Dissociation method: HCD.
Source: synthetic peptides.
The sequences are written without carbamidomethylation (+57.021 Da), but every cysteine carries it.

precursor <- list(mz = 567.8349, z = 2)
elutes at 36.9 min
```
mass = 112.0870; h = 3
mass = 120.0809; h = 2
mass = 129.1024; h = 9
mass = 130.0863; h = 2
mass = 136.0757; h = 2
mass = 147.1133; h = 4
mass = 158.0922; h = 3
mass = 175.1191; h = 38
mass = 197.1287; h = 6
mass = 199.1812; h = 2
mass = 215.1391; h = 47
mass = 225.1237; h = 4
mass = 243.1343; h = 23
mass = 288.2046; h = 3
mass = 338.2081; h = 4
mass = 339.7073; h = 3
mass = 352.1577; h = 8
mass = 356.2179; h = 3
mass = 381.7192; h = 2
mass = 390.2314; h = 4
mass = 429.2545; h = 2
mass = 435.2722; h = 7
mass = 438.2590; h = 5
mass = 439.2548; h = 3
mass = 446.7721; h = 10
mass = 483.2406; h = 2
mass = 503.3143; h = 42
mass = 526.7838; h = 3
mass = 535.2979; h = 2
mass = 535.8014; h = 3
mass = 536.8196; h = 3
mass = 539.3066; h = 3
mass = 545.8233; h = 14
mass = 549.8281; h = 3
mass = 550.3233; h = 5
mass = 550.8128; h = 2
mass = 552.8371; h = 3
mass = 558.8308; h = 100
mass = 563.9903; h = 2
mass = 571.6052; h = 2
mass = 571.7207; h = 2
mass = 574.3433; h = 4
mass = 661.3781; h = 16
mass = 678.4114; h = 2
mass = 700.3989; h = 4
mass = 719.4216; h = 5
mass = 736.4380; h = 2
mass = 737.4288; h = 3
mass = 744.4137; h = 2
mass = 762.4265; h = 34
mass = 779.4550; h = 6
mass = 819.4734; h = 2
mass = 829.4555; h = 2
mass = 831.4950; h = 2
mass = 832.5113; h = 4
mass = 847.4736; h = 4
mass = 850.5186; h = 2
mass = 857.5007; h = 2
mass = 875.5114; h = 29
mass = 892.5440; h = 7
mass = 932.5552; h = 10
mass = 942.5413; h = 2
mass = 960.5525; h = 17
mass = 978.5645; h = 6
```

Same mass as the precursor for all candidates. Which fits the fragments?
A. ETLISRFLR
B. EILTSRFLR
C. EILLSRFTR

Answer: B (EILTSRFLR). The counts of b and y ions that match are 9 for A, 15 for B and 9 for C.

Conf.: very high
Ions assigned:
prec-H2O(2+)	558.8308
a_2	215.1391
y_8(2+)	503.3143
y_1	175.1191
y_6-NH3	762.4265
y_7-NH3	875.5114
b_2	243.1343
b_8	960.5525
y_5-NH3	661.3781
a_8	932.5552
y_7(2+)	446.7721
y_3	435.2722
y_7	892.5440
y_6	779.4550
y_7-NH3(2+)	438.2590
b_2-H2O	225.1237
b_7	847.4736
y_6(2+)	390.2314
b_3-H2O	338.2081
b_6	700.3989
y_4-NH3	574.3433
b_4-H2O	439.2548
immonium R-NH3	112.0870
y_5(2+)	339.7073
b_3	356.2179
y_1-NH3	158.0922
y_2	288.2046
immonium F	120.0809
y_5	678.4114
b_8-H2O	942.5413
y_6-NH3(2+)	381.7192
b_7-H2O	829.4555
a_7	819.4734